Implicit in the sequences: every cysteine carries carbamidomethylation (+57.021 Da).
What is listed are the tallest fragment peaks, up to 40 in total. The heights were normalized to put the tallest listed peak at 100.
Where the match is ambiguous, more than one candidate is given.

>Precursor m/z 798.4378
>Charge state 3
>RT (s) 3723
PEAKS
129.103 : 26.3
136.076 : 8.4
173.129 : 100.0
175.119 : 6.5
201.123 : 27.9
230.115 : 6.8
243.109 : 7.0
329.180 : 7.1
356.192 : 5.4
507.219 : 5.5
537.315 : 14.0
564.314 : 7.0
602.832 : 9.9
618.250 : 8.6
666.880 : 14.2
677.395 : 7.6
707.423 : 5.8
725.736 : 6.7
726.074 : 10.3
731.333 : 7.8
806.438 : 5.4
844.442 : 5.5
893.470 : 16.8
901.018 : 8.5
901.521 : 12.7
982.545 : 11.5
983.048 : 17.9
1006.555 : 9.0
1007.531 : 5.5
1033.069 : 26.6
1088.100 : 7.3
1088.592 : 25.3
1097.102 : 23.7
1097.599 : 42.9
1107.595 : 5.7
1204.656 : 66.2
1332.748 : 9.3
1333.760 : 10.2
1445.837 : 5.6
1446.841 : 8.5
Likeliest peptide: TVQTYNQLLKPTLSEIELFR
Confidence: secure, 99%
Could also be: none close
Calculated monoisotopic mass: 2392.3002 Da; Error: -3.6 ppm; Protein match: U5 small nuclear ribonucleoprotein 200 kDa helicase (SNRNP200, O75643); Location: 997-1016; Taxon: Homo sapiens
Peak labels:
y1	175.119
y4	564.314
y5	677.395
y6	806.438
y7	893.470
y8	1006.555
y9	1107.595
y10	1204.656
y10(2+)	602.832
y11	1332.748
y11(2+)	666.880
y12	1445.837
y15(2+)	901.018
y16(2+)	982.545
y17(2+)	1033.069
y18(2+)	1097.102
b2	201.123
b3	329.180
y18-H2O(2+)	1088.100
y18-NH3(2+)	1088.592
a2	173.129
int. QT	230.115
int. NQ	243.109
int. NQL	356.192
int. QTYN	507.219
imm(Y)	136.076
y15(2+)+i	901.521
y16(2+)+i	983.048
y18(2+)+i	1097.599
y11+i	1333.760
y12+i	1446.841

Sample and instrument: The biological source of the sample is Homo sapiens. Tandem mass spectra were obtained by HCD.